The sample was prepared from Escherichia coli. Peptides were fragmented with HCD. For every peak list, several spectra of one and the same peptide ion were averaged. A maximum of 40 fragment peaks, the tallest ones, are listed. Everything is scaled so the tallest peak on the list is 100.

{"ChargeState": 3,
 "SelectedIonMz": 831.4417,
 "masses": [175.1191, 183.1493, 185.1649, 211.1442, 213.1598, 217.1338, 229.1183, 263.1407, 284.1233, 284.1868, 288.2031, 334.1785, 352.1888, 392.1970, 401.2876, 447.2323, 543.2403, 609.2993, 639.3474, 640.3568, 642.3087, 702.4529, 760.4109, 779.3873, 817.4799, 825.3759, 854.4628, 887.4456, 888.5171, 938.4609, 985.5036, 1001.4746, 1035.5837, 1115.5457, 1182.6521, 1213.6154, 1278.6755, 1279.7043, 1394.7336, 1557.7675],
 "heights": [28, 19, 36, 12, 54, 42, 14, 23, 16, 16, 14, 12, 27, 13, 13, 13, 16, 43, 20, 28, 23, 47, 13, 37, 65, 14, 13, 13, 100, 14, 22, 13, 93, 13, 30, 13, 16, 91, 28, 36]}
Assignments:
m/z 175.12: y1
m/z 185.16: a2
m/z 213.16: b2
m/z 229.12: int ID
m/z 284.12: int PDA
m/z 288.20: y2
m/z 392.20: int PFF
m/z 401.29: y3
m/z 543.24: int PDASTA
m/z 640.36: y11^2
m/z 702.45: y6
m/z 817.48: y7
m/z 888.52: y8
m/z 985.50: b10
m/z 1035.58: y9
m/z 1182.65: y10
m/z 1213.62: b12
m/z 1279.70: y11
m/z 1394.73: y12
Best match: VLMPDASTAVIDPFFADSTLIIR
Estimated confidence: 99%
Molecular formula: C114H182N26O34S | Bonds covered: 12 of 22